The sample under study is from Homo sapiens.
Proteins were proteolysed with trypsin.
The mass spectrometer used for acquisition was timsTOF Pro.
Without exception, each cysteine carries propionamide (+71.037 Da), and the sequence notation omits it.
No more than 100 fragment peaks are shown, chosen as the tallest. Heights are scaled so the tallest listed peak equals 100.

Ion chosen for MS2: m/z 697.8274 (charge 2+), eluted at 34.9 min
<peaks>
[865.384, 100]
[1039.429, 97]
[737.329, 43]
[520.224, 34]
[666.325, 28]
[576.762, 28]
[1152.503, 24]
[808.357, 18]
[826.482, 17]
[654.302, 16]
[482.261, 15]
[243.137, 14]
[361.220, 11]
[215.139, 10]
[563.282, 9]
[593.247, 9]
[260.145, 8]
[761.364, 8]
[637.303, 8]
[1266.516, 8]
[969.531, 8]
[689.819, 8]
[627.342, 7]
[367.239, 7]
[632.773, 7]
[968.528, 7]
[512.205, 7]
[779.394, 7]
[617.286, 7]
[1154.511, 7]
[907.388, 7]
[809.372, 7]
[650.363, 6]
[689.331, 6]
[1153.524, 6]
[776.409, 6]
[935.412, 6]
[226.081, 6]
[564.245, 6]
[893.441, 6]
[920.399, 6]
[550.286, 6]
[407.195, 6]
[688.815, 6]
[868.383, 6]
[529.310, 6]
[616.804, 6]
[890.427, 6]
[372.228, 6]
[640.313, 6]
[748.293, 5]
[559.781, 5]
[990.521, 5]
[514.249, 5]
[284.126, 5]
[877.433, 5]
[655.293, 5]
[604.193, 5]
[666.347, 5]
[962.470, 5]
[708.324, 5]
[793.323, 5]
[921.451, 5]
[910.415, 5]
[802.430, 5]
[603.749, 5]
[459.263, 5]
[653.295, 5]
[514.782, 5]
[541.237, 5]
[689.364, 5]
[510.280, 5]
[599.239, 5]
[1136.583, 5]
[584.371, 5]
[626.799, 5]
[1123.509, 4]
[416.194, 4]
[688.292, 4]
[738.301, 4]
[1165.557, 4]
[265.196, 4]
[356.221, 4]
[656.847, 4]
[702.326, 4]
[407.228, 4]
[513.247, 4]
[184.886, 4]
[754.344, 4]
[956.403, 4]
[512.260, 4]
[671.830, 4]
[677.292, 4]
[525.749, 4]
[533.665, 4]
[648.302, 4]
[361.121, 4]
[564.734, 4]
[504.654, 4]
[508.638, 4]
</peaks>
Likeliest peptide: ELICGACSDVSR
ID confidence: high, 99%
Also possible: none close
Modifications: only the fixed ones | Monoisotopic mass: 1393.6330 Da | Intensity explained: 45% | Precursor neutral mass: 1393.640 Da | Residues whose order the peaks leave open: E1-L2, S8-D9, V10-R12
Interpreted peaks: 215.139 -> a2 | 243.137 -> b2 | 356.221 -> b3 | 361.220 -> y3 | 416.194 -> int(ICGA) | 512.260 -> b4-H2O | 520.224 -> y9 2+ | 563.282 -> y5 | 576.762 -> y10 2+ | 640.313 -> b6-H2O | 688.815 -> precursor-H2O 2+ | 737.329 -> y6 | 808.357 -> y7 | 865.384 -> y8 | 1039.429 -> y9 | 1152.503 -> y10